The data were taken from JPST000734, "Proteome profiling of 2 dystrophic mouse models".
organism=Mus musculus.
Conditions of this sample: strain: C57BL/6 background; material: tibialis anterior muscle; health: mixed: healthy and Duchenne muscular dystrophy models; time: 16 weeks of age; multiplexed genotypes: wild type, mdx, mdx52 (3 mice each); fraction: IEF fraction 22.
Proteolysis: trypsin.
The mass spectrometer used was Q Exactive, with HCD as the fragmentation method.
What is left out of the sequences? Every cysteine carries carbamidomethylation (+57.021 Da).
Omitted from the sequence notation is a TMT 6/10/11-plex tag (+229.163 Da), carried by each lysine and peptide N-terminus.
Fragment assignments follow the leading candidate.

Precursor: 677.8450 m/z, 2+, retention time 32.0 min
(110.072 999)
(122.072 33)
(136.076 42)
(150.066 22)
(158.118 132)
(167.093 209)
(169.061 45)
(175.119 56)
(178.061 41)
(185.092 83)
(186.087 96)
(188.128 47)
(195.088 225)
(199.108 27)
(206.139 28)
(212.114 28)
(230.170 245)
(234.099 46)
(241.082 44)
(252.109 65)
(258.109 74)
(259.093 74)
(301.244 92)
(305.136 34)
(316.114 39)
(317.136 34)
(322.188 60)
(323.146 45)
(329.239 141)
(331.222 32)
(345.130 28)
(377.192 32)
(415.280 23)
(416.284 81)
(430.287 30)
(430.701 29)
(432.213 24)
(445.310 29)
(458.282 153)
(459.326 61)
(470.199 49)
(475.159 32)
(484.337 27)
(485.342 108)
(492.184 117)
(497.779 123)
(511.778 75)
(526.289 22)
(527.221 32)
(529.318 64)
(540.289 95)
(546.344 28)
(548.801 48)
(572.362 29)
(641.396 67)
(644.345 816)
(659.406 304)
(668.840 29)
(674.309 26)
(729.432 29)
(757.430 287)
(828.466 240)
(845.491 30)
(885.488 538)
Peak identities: 470.20 y4 | 527.22 y5 | 329.24 b1 | 458.28 b2 | 529.32 b3 | 644.35 b4 | 757.43 b5 | 828.47 b6 | 885.49 b7 | 511.78 b8++ | 540.29 b9++ | 258.11 y2-H2O | 259.09 y2-NH3 | 316.11 y3-NH3 | 301.24 a1 | 430.29 a2 | 729.43 a5 | 668.84 precursor-H2O++ | 167.09 int GH-CO | 186.09 int GQ | 195.09 int GH | 252.11 int GHG | 323.15 int HGQ | 110.07 Imm-H | 230.17 tag ion
Leading candidate: VEADLAGHGQE
How sure: 85%
Could also be: VEADIAGHGQE (confidence 15%)
The sequence fits with Ile and with Leu.
Formula: C54[13C]4H92N15[15N]O21; Precursor mass error: +2.0 ppm; Bonds covered: 9 of 10; Precursor neutral mass: 1353.675 Da; Specificity: one end was not made by the enzyme